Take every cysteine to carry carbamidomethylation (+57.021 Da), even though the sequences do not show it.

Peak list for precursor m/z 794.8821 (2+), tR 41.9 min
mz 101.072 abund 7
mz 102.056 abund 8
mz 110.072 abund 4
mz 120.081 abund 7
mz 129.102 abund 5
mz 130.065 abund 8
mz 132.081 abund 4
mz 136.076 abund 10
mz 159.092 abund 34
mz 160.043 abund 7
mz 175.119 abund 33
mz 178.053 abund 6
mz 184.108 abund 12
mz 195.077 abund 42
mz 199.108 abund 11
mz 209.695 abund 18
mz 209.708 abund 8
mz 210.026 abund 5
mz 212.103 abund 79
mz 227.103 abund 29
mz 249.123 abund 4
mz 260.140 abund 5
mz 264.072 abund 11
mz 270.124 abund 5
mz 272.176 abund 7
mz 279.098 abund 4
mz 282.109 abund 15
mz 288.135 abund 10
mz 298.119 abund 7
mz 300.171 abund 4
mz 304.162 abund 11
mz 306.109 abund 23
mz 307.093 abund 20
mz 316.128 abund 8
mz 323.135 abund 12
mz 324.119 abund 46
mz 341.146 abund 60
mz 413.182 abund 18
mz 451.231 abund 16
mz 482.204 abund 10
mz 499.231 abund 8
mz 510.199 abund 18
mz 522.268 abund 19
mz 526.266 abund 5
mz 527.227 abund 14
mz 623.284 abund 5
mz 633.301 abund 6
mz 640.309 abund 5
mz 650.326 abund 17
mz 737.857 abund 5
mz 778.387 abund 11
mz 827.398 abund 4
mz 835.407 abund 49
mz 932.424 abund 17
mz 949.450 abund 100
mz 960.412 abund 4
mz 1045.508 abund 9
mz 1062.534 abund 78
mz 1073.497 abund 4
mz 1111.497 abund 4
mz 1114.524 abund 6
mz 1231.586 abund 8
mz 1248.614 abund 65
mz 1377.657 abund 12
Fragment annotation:
y1 175.119
y2 304.162
y3 451.231
y4 522.268
y5 650.326
y6 778.387
y7 835.407
y8 949.450
y9 1062.534
y10 1248.614
y11 1377.657
y12^2 737.857
b2 212.103
b3 341.146
b4 527.227
b5 640.309
y5-NH3 633.301
y8-NH3 932.424
y9-NH3 1045.508
y10-NH3 1231.586
b2-NH3 195.077
b3-H2O 323.135
b3-NH3 324.119
b4-NH3 510.199
b5-NH3 623.284
a2 184.108
a4 499.231
int(PE-CO) 199.108
int(PE) 227.103
int(WL-CO) 272.176
int(EW-CO) 288.135
int(EW-H2O) 298.119
int(WL) 300.171
int(EW) 316.128
int(PEW) 413.182
int(PEWL) 526.266
Imm-Q 101.072
Imm-E 102.056
Imm-F 120.081
Imm-W 159.092
Matches:
  NPEWLNGQQAFER | 99%
Formula: C70H101N21O22; Theoretical neutral mass: 1587.7430 Da; Precursor error: +4.2 ppm; Intensity explained: 82%; Backbone bonds with an ion: 12 of 12; Measured neutral mass: 1587.750 Da; Order not shown by the fragments: none

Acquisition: The biological material was derived from Macrostomum lignano. Sample details: strain: DV1; material: tail tissue; extract: deglycosylated. The proteins underwent trypsin digestion. Which instrument and fragmentation? Q Exactive and HCD.